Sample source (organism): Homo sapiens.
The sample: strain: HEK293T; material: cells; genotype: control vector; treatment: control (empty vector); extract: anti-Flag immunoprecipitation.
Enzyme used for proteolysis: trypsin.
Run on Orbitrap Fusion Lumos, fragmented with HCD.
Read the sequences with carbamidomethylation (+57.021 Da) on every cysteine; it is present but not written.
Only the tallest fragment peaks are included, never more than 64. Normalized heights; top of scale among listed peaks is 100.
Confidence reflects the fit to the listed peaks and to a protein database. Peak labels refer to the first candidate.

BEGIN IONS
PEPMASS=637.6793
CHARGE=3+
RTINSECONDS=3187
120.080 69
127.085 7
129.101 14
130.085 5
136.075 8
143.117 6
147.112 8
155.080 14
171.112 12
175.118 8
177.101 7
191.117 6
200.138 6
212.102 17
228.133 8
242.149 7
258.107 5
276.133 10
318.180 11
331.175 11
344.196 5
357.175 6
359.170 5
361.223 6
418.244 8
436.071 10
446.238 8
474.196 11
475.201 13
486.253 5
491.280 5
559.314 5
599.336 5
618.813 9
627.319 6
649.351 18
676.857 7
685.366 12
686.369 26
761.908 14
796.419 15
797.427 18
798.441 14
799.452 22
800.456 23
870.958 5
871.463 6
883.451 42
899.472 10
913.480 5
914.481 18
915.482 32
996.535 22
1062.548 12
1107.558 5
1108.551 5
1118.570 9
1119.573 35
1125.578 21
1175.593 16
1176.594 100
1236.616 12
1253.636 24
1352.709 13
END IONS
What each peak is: 147.11 (y1); 491.28 (y4); 649.35 (y6); 796.42 (y7); 883.45 (y8); 996.54 (y9); 1125.58 (y10); 1253.64 (y11); 627.32 (y11++); 1352.71 (y12); 676.86 (y12++); 761.91 (y14++); 797.43 (y15++); 870.96 (y16++); 899.47 (y17++); 171.11 (b2); 318.18 (b3); 446.24 (b5); 559.31 (b6); 915.48 (b9); 129.10 (y1-H2O); 130.09 (y1-NH3); 1107.56 (y10-H2O); 1108.55 (y10-NH3); 1236.62 (y11-NH3); 618.81 (y11-NH3++); 143.12 (a2); 418.24 (a5); 200.14 (internal-VQ-CO); 228.13 (internal-VQ); 242.15 (internal-AGL); 258.11 (internal-QE); 276.13 (internal-GFA); 357.18 (internal-VQE); 120.08 (imm F); 871.46 (y16++ isotope)
Top candidate: LGFAGLVQEISFGTTKDK, probability 0.99
Theoretical neutral mass: 1910.0149 Da
Explained intensity: 52%
Backbone bonds with an ion: 14 of 17
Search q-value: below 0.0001
Neutral mass: 1910.016 Da
Order taken from the database: G13-T14, T15-D17